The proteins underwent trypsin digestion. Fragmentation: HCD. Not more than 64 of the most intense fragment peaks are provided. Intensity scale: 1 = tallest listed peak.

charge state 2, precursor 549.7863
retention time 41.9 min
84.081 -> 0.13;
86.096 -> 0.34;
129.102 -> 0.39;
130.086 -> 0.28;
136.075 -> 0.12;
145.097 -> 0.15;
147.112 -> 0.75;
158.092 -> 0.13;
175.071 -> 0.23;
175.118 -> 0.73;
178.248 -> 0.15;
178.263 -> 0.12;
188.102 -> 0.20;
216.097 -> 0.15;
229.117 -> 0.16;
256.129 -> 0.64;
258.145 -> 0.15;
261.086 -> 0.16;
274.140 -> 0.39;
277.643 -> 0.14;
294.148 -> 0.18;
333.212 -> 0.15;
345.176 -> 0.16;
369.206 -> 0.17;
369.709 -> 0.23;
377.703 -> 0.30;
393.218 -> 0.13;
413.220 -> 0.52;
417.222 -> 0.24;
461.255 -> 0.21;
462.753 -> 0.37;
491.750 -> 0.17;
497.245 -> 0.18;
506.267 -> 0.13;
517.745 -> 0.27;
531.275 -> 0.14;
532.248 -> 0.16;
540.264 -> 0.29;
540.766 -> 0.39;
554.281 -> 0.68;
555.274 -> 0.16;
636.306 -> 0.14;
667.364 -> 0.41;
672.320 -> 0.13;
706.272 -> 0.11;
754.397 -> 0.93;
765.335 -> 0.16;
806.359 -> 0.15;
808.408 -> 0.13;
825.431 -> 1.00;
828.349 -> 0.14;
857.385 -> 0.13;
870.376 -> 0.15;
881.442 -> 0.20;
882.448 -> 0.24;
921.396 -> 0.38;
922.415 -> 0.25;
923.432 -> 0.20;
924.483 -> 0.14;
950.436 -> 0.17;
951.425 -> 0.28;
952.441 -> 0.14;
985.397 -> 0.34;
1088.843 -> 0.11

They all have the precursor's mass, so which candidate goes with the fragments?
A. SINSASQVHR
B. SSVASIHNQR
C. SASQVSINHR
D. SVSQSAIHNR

Option B.

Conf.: confident, 99%
Labelled peaks: y1 175.118 | y3 417.222 | y4 554.281 | y5 667.364 | y6 754.397 | y6²⁺ 377.703 | y7 825.431 | y7²⁺ 413.220 | y8²⁺ 462.753 | y9²⁺ 506.267 | b2 175.071 | b3 274.140 | b4 345.176 | y1-NH3 158.092 | y7-NH3 808.408 | b3-H2O 256.129 | internal SVA 258.145 | imm(L/I) 86.096